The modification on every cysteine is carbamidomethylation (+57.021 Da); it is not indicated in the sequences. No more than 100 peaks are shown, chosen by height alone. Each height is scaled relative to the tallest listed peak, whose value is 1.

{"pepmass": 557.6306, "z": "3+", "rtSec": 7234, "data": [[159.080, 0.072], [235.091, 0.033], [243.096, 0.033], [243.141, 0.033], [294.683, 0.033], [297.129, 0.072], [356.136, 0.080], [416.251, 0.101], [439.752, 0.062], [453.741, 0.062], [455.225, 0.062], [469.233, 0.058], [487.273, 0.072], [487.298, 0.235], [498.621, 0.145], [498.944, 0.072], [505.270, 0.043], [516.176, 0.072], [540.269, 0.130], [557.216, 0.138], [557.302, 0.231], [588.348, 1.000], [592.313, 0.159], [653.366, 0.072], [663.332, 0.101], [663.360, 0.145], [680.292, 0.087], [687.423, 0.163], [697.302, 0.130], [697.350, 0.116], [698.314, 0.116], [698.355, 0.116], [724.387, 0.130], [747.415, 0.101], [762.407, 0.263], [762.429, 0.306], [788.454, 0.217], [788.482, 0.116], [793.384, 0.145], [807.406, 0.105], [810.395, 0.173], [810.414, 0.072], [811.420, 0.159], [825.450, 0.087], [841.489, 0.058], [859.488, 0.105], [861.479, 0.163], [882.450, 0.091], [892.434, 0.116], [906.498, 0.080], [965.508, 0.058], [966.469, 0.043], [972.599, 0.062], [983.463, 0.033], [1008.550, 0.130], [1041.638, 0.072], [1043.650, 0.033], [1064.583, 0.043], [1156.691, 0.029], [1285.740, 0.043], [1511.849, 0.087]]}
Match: QEDPLNLVVASMNLK
Confidence in the match: fairly high
Modified residues: none
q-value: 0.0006
Protein match: CUB domain-containing protein (D915_001441, A0A4E0RLJ1)
Measured neutral mass: 1669.870 Da
Residues the ladder does not order: Q1-N6, M12-K15
Peak assignments:
505.270  y(4)
592.313  y(5)
663.360  y(6)
680.292  b(6)-NH3
697.302  b(6)
762.407  y(7)
793.384  b(7)-NH3
810.395  b(7)
861.479  y(8)
892.434  b(8)-NH3
1008.550  b(9)
Another precursor seems to contribute: ASPEEIALATVTALQR, charge 3, m/z 557.31; its peaks: y(4) 487.298, y(5) 588.348, y(7) 788.454, b(8) 811.420, b(9) 882.450, y(11) 1156.691, y(12) 1285.740

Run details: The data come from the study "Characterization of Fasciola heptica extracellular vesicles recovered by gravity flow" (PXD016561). The sample was obtained from Fasciola hepatica. Recorded for this sample: material: extracellular vesicles from excretory-secretory products; time: adult stage, 5 h culture; extract: gravity flow dialysis isolation. The digesting enzyme was trypsin.